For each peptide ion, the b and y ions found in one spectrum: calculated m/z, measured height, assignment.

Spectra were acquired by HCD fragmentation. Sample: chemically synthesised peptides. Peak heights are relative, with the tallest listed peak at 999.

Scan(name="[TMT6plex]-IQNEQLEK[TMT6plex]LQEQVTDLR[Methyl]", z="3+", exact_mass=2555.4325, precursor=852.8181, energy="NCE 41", mz=[189.135, 302.219, 343.254, 417.246, 471.313, 518.293, 585.356, 617.362, 714.398, 721.424, 736.935, 745.420, 777.966, 841.996, 842.457, 874.463, 906.517, 955.541, 970.546, 1002.521, 1043.571, 1070.604, 1084.584, 1107.600, 1115.605, 1128.118, 1184.660, 1472.863], ab=[470, 999, 310, 60, 170, 60, 110, 30, 150, 170, 60, 70, 70, 50, 250, 50, 80, 70, 60, 90, 30, 20, 140, 30, 70, 40, 20, 20], annotation=["y1", "y2", "b1", "y3", "b2", "y4", "b3", "y5", "b4", "b8^2", "y10^2", "y6", "b9^2", "b10^2", "b5", "y7", "b11^2", "b6", "b12^2", "y8", "y15^2", "b14^2", "b7", "y16^2", "y9", "b15^2", "b16^2", "y10"])

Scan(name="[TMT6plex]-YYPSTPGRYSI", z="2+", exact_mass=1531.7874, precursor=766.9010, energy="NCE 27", mz=[132.102, 219.134, 382.197, 393.234, 489.256, 538.298, 556.297, 570.788, 576.306, 653.350, 657.838, 692.373, 701.354, 740.382, 793.420, 841.429, 880.452, 977.505, 995.504, 1140.568], ab=[10, 80, 40, 879, 20, 20, 999, 50, 480, 10, 130, 240, 190, 100, 60, 410, 40, 779, 20, 350], annotation=["y1", "y2", "y3", "b1", "y9^2", "y4", "b2", "y10^2", "b8^2", "b3", "b9^2", "y6", "b10^2", "b4", "y7", "b5", "y8", "y9", "b7", "y10"])

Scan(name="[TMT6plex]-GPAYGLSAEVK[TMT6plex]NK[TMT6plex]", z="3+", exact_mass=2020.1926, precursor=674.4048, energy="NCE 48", mz=[287.192, 376.276, 384.244, 424.292, 455.282, 473.826, 490.319, 538.347, 617.382, 618.345, 675.366, 702.435, 788.450, 847.577, 875.482, 1075.562, 1233.757], ab=[999, 529, 180, 50, 899, 60, 509, 40, 60, 480, 649, 30, 200, 80, 220, 200, 30], annotation=["b1", "y1", "b2", "y3^2", "b3", "y4^2", "y2", "y5^2", "y7^2", "b4", "b5", "y9^2", "b6", "y3", "b7", "b9", "y7"])

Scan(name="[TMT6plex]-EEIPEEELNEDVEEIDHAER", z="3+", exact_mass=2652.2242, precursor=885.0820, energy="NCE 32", mz=[175.119, 256.632, 304.162, 314.146, 359.213, 370.688, 375.199, 435.209, 488.255, 499.731, 512.258, 549.265, 601.339, 606.778, 627.284, 671.299, 698.392, 728.321, 740.369, 784.863, 827.435, 869.411, 956.477, 998.454, 1026.953, 1085.520, 1097.522, 1198.604, 1212.549, 1240.063, 1312.647, 1341.592, 1441.690, 1455.635, 1556.717, 1568.719], ab=[100, 30, 50, 30, 40, 20, 80, 20, 210, 50, 370, 60, 999, 30, 200, 20, 20, 50, 150, 30, 310, 210, 270, 370, 10, 539, 170, 150, 220, 30, 40, 110, 20, 130, 40, 30], annotation=["y1", "y4^2", "y2", "y5^2", "b1", "y6^2", "y3", "y7^2", "b2", "y8^2", "y4", "y9^2", "b3", "y10^2", "y5", "y11^2", "b4", "y12^2", "y6", "y13^2", "b5", "y7", "b6", "y8", "y17^2", "b7", "y9", "b8", "y10", "b19^2", "b9", "y11", "b10", "y12", "b11", "y13"])

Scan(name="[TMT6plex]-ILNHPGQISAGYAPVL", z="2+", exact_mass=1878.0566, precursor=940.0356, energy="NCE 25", mz=[231.170, 328.223, 343.254, 399.260, 551.832, 570.381, 595.348, 619.345, 630.867, 659.377, 707.440, 740.909, 776.428, 824.954, 861.514, 874.488, 989.573, 1102.657, 1172.631, 1189.689, 1260.726, 1317.748, 1480.811, 1551.848], ab=[20, 280, 10, 70, 80, 20, 50, 10, 50, 190, 150, 410, 999, 60, 20, 230, 30, 50, 40, 20, 30, 20, 50, 160], annotation=["y2", "y3", "b1", "y4", "b8^2", "b3", "b9^2", "y6", "b10^2", "b11^2", "b4", "b12^2", "b13^2", "b14^2", "b6", "b15^2", "b7", "b8", "y12", "b9", "b10", "b11", "b12", "b13"])

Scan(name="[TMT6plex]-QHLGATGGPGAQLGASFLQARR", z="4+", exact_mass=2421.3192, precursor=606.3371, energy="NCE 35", mz=[120.081, 175.119, 248.147, 304.690, 333.200, 358.229, 368.719, 419.243, 439.254, 447.753, 476.264, 491.276, 495.288, 503.283, 553.301, 559.825, 588.820, 608.372, 623.854, 643.354, 652.849, 659.373, 665.393, 687.884, 689.040, 709.391, 736.410, 737.902, 764.921, 773.420, 793.432, 837.478, 843.955, 877.500, 879.474, 907.985, 951.521, 964.527, 1005.559], ab=[270, 340, 280, 180, 789, 250, 230, 60, 70, 100, 190, 290, 999, 190, 130, 210, 100, 130, 230, 70, 40, 180, 160, 490, 30, 60, 679, 50, 320, 60, 859, 60, 420, 50, 210, 529, 110, 90, 70], annotation=["imm F", "y1", "b2^2", "b3^2", "b4^2", "b1", "b5^2", "b6^2", "y7^2", "b7^2", "b8^2", "y14^3", "b2", "y9^2", "b10^2", "y10^2", "b11^2", "b3", "y11^2", "y20^3", "b12^2", "y12^2", "b4", "y13^2", "y21^3", "b13^2", "y14^2", "b14^2", "y15^2", "b15^2", "y16^2", "b6", "y17^2", "y7", "y18^2", "y19^2", "b8", "y20^2", "y9"])

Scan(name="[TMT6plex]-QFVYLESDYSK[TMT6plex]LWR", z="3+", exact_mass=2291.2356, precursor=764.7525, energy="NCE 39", mz=[120.081, 175.119, 358.229, 361.198, 416.274, 459.790, 474.282, 505.297, 541.321, 598.835, 604.366, 642.351, 706.872, 763.414, 767.429, 831.540, 844.946, 880.513, 894.480, 909.988, 918.572, 966.530, 968.014, 1009.556, 1059.569, 1081.636, 1196.662, 1211.615, 1283.695, 1412.737, 1525.821, 1688.885], ab=[100, 589, 659, 100, 30, 50, 70, 509, 999, 40, 559, 180, 50, 50, 410, 20, 100, 120, 50, 70, 40, 50, 100, 70, 60, 80, 20, 100, 60, 50, 20, 20], annotation=["imm F", "y1", "b1", "y2", "y4^2", "y5^2", "y3", "b2", "y6^2", "y7^2", "b3", "y8^2", "y9^2", "y10^2", "b4", "y4", "y11^2", "b5", "y12^2", "b11^2", "y5", "b12^2", "y13^2", "b6", "b13^2", "y6", "y7", "b8", "y8", "y9", "y10", "y11"])

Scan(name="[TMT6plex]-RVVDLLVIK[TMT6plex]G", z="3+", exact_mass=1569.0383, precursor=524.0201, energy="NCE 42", mz=[193.639, 243.174, 292.708, 350.221, 406.763, 433.297, 463.305, 485.340, 512.839, 546.381, 569.381, 584.408, 645.450, 699.435, 758.534, 812.519, 871.618, 925.603, 1024.672], ab=[60, 30, 40, 999, 220, 360, 210, 10, 80, 370, 10, 20, 200, 240, 50, 120, 50, 110, 50], annotation=["b1^2", "b2^2", "b3^2", "b4^2", "b5^2", "y2", "b6^2", "b2", "b7^2", "y3", "b8^2", "b3", "y4", "b4", "y5", "b5", "y6", "b6", "b7"])

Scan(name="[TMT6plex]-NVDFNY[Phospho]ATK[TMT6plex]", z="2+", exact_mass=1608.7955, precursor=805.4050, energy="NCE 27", mz=[344.213, 376.276, 443.282, 477.323, 548.361, 558.308, 705.377, 791.390, 819.420, 905.433, 1052.502, 1062.449, 1133.487, 1167.528, 1234.534, 1266.597], ab=[270, 270, 440, 130, 110, 999, 130, 100, 90, 110, 629, 60, 80, 280, 70, 140], annotation=["b1", "y1", "b2", "y2", "y3", "b3", "b4", "y4", "b5", "y5", "y6", "b6", "b7", "y7", "b8", "y8"])

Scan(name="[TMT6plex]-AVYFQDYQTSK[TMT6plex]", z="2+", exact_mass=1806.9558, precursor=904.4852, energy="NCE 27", mz=[301.207, 376.276, 400.276, 463.308, 563.339, 564.355, 692.414, 710.407, 838.466, 855.477, 953.493, 970.504, 1098.563, 1116.556, 1244.615, 1245.631, 1345.663, 1408.695, 1507.763], ab=[699, 350, 879, 310, 689, 420, 380, 440, 210, 999, 979, 519, 340, 190, 300, 629, 140, 589, 140], annotation=["b1", "y1", "b2", "y2", "b3", "y3", "y4", "b4", "b5", "y5", "b6", "y6", "y7", "b7", "b8", "y8", "b9", "y9", "y10"])

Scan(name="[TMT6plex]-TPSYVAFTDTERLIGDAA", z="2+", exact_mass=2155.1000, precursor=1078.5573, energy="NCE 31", mz=[331.218, 515.303, 678.366, 715.410, 777.434, 799.407, 848.472, 855.949, 912.491, 913.452, 941.001, 945.500, 995.540, 998.515, 1034.033, 1060.527, 1096.588, 1161.575, 1211.615, 1308.643, 1379.680, 1441.705, 1478.749, 1641.812, 1825.897], ab=[749, 50, 130, 80, 150, 80, 110, 40, 90, 40, 30, 280, 90, 999, 90, 50, 30, 40, 140, 70, 120, 40, 40, 20, 160], annotation=["b1", "b3", "b4", "y7", "b5", "b12^2", "b6", "b13^2", "b14^2", "y17^2", "b15^2", "y9", "b7", "b16^2", "b17^2", "y10", "b8", "y11", "b9", "y12", "y13", "b11", "y14", "y15", "y17"])

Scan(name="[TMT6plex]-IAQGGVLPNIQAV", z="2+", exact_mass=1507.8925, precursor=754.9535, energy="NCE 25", mz=[118.086, 189.123, 317.182, 343.254, 414.291, 430.266, 542.350, 641.362, 656.393, 755.461, 868.545, 1079.641, 1192.725], ab=[20, 10, 90, 10, 10, 20, 20, 240, 20, 390, 999, 100, 150], annotation=["y1", "y2", "y3", "b1", "b2", "y4", "b3", "y6", "b5", "b6", "b7", "b9", "b10"])

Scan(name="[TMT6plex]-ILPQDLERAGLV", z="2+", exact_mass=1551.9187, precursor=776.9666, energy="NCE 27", mz=[343.254, 456.338, 515.330, 549.301, 597.856, 605.843, 633.374, 644.373, 661.885, 681.450, 718.427, 757.457, 796.477, 872.484, 1038.603, 1097.595, 1210.679], ab=[629, 999, 150, 40, 140, 70, 60, 30, 70, 30, 350, 789, 729, 30, 90, 679, 340], annotation=["b1", "b2", "y5", "y10^2", "b8^2", "y11^2", "b9^2", "y6", "b10^2", "b4", "b11^2", "y7", "b5", "y8", "b7", "y10", "y11"])

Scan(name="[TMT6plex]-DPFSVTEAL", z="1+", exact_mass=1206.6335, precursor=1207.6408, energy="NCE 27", mz=[345.197, 442.250, 589.318, 676.350, 775.419, 863.451, 876.466, 1005.509, 1076.546], ab=[829, 40, 310, 440, 899, 420, 470, 999, 949], annotation=["b1", "b2", "b3", "b4", "b5", "y8", "b6", "b7", "b8"])